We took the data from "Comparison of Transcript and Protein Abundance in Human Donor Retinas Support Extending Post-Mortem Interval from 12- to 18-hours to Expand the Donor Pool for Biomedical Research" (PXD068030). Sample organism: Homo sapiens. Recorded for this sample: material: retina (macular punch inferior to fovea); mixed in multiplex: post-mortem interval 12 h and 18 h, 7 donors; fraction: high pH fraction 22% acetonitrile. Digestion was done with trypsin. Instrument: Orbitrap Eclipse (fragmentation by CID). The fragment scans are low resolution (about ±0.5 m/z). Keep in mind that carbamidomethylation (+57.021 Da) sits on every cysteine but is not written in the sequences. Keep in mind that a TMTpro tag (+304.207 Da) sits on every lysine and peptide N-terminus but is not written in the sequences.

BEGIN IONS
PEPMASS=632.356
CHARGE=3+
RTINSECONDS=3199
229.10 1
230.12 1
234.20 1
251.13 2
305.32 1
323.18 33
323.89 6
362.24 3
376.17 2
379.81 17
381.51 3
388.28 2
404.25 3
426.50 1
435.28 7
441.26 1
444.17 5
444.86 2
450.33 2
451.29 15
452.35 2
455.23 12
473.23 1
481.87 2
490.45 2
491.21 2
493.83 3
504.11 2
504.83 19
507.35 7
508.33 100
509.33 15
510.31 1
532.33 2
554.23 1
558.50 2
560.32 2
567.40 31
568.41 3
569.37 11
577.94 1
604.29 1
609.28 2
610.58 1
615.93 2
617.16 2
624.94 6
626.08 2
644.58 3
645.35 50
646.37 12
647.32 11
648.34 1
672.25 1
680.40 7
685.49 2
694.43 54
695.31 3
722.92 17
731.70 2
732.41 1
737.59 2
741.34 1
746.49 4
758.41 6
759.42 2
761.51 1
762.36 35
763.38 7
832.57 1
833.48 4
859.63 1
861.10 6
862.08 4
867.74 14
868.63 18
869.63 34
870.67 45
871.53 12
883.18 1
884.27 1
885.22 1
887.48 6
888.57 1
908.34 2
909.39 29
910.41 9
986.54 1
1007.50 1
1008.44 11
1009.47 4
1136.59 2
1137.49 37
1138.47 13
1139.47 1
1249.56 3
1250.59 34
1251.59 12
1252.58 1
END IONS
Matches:
* VQDDFVEIHGK: firm
PTMs: only the fixed ones
Share of listed intensity explained: 71%
Bond coverage: 10 of 10
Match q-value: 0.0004
Taxon: Homo sapiens
Precursor neutral mass: 1894.046 Da
Labelled peaks: 323.18 -> y3++, 376.17 -> a1, 379.81 -> y4++, 404.25 -> b1, 435.28 -> y5-H2O++, 444.17 -> y5++, 451.29 -> y1, 452.35 -> y1 iso1, 455.23 -> b5++ or y9+++, 493.83 -> y6++, 504.83 -> b6++, 508.33 -> y2, 509.33 -> y2 iso1, 532.33 -> b2, 567.40 -> y7++, 569.37 -> b7++, 624.94 -> y8++, 645.35 -> y3, 646.37 -> y3 iso1, 694.43 -> b9++, 722.92 -> b10++, 746.49 -> y10++, 758.41 -> y4, 759.42 -> y4 iso1, 762.36 -> b4, 763.38 -> b4 iso1, 887.48 -> y5, 888.57 -> y5 iso1, 909.39 -> b5, 910.41 -> b5 iso1, 1008.44 -> b6, 1009.47 -> b6 iso1, 1137.49 -> b7, 1138.47 -> b7 iso1, 1250.59 -> b8, 1251.59 -> b8 iso1